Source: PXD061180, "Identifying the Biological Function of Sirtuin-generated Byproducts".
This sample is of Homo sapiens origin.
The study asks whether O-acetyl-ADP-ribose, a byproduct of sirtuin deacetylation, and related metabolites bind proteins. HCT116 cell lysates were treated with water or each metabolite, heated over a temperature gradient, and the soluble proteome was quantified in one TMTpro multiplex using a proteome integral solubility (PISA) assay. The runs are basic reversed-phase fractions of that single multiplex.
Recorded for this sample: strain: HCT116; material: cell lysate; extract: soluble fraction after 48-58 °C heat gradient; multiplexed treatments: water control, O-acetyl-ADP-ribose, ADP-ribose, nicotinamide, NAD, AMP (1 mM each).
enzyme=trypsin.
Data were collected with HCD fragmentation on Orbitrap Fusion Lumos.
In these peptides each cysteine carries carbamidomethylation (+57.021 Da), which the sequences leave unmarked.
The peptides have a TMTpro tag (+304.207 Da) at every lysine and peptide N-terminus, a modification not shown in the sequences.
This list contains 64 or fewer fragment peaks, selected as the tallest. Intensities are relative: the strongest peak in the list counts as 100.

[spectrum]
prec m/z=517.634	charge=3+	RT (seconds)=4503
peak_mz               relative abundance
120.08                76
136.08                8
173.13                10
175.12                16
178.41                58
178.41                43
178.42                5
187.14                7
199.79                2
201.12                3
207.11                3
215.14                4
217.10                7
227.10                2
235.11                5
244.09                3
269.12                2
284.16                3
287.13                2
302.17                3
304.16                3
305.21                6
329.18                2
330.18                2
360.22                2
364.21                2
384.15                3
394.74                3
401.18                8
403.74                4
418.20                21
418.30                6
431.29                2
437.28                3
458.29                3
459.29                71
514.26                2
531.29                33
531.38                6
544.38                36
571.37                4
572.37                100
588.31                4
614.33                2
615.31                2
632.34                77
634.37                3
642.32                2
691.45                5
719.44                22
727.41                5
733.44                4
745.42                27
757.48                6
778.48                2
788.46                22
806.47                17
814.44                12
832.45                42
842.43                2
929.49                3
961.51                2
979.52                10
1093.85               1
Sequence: PGLFSLTLNER
Confidence in the match: 99%
Modified residues: only the fixed ones | Monoisotopic mass: 1549.8789 Da | Explained intensity: 79% | Bond coverage: 9 of 10 | Species: Homo sapiens | Order taken from the database: P1-G2
Ion assignments: {"175.12": "y1", "304.16": "y2", "418.20": "y3", "531.29": "y4", "632.34": "y5", "745.42": "y6", "832.45": "y7", "979.52": "y8", "459.29": "b2", "572.37": "b3", "719.44": "b4", "806.47": "b5", "287.13": "y2-17", "401.18": "y3-17", "514.26": "y4-17", "614.33": "y5-18", "615.31": "y5-17", "727.41": "y6-18", "364.21": "y6-18^2", "814.44": "y7-18", "961.51": "y8-18", "788.46": "b5-18", "431.29": "a2", "544.38": "a3", "691.45": "a4", "778.48": "a5", "173.13": "int SL-28", "187.14": "int LT-28", "201.12": "int SL", "207.11": "int FS-28", "215.14": "int LT", "217.10": "int FS-18", "235.11": "int FS", "244.09": "int NE", "284.16": "int SLT-18", "302.17": "int SLT", "329.18": "int TLN", "120.08": "imm(F)", "305.21": "intact tag"}